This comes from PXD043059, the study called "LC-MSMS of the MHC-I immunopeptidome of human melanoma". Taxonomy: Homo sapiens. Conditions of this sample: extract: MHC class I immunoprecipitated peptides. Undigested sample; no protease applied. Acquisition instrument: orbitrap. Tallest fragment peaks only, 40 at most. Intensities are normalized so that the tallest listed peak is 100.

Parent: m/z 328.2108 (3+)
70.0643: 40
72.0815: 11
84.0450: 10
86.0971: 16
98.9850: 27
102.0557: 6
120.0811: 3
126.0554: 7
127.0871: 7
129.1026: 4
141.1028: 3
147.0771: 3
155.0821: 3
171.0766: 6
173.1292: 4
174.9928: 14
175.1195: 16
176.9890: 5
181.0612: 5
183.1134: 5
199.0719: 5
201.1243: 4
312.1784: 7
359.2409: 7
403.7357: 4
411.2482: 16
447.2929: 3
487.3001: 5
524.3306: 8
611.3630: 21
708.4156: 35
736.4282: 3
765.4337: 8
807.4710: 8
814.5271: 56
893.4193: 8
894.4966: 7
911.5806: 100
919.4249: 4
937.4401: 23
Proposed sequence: APTRVVIAR
Assignment confidence: 85%
Theoretical neutral mass: 981.6083 Da | Intensity explained: 48% | Bonds covered: 4 of 8 | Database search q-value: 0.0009 | Precursor neutral mass: 981.611 Da | Order taken from the database: T3-V6, I7-A8
Peak assignments: 70.0643 [imm P], 72.0815 [imm V], 86.0971 [imm L/I], 141.1028 [a2], 175.1195 [y1], 359.2409 [y3], 447.2929 [y8-H2O++], 814.5271 [y7], 911.5806 [y8]
Likely interfering peptide: ESGPSIVHR [z=3] - 312.1784 [y2], 411.2482 [y3], 524.3306 [y4], 611.3630 [y5], 708.4156 [y6], 765.4337 [y7]